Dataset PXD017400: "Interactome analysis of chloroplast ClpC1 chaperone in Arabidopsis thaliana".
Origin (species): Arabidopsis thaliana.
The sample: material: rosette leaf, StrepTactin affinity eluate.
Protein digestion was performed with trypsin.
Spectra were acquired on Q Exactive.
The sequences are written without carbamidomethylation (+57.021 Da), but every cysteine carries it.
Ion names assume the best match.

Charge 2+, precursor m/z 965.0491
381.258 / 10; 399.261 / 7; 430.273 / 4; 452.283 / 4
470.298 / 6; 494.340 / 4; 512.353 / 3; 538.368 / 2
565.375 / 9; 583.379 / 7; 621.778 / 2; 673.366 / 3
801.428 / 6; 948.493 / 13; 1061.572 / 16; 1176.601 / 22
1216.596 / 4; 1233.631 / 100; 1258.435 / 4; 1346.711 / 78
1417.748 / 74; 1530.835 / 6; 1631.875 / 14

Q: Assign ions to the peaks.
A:
- 1233.631: y11
- 1346.711: y12
- 1417.748: y13
- 1176.601: y10
- 1061.572: y9
- 1631.875: y15
- 948.493: y8
- 565.375: b6-H2O
- 399.261: b4
- 583.379: b6
- 1530.835: y14
- 801.428: y7
- 1216.596: y11-NH3
- 430.273: y4
- 494.340: b5-H2O
- 673.366: y6
- 512.353: b5

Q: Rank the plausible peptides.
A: LLATLALGDLFQNEALAR
Posterior probability: 0.99

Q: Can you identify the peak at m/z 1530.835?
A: Assignment for m/z 1530.835: y14, i.e. the last 14 residues (LALGDLFQNEALAR), charge 1+.